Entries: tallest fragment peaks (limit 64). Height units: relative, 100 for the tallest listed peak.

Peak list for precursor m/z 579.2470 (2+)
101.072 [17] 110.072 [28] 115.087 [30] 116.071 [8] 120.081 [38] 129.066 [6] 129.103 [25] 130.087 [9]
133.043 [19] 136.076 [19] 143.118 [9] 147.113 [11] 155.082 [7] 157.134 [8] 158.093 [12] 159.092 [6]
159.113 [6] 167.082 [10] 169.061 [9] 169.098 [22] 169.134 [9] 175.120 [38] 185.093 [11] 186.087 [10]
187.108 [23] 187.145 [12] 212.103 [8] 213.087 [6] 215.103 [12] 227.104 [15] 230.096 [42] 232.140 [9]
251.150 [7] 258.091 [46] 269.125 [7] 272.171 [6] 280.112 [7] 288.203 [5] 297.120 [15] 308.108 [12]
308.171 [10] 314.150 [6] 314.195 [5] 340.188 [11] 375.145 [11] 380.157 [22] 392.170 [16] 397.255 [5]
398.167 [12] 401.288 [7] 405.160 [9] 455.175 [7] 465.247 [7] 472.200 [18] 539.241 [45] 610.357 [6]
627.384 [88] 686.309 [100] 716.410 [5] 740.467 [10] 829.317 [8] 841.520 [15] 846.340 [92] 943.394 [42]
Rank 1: VDPC[Carbamidomethyl]FFC[Carbamidomethyl]GR 0.99
PTMs: carbamidomethylation on C4 and carbamidomethylation on C7 | Chemical formula: C50H72N14O14S2 | Calculated mass: 1156.4794 Da | Precursor mass error: +0.1 ppm | Matched intensity: 54% | Backbone bonds with an ion: 7 of 8 | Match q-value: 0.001 | Protein's organism: Neurospora crassa | Precursor neutral mass: 1156.479 Da | Order taken from the database: V1-D2
Peak annotations:
- 120.081: imm F
- 133.043: imm C(cam)
- 158.093: y1-17
- 175.120: y1
- 185.093: internal DP-28
- 187.108: a2
- 213.087: internal DP
- 215.103: b2
- 230.096: internal PC[Carbamidomethyl]-28
- 232.140: y2
- 258.091: internal PC[Carbamidomethyl]
- 280.112: internal C[Carbamidomethyl]F-28
- 308.108: internal C[Carbamidomethyl]F
- 375.145: y3-17
- 392.170: y3
- 405.160: internal PC[Carbamidomethyl]F
- 455.175: internal C[Carbamidomethyl]FF
- 472.200: y7^2
- 539.241: y4
- 686.309: y5
- 829.317: y6-17
- 846.340: y6
- 943.394: y7

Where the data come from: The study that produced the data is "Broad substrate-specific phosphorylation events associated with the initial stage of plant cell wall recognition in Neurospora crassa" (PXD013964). Biological source: Neurospora crassa. The sample: strain: FGSC 2489; genotype: wild type; medium: Vogel's salts, pre-grown on 2% sucrose; treatment: cellobiose; dose: 0.5%; time: 2 minute. Digest: trypsin. Measured on Q Exactive.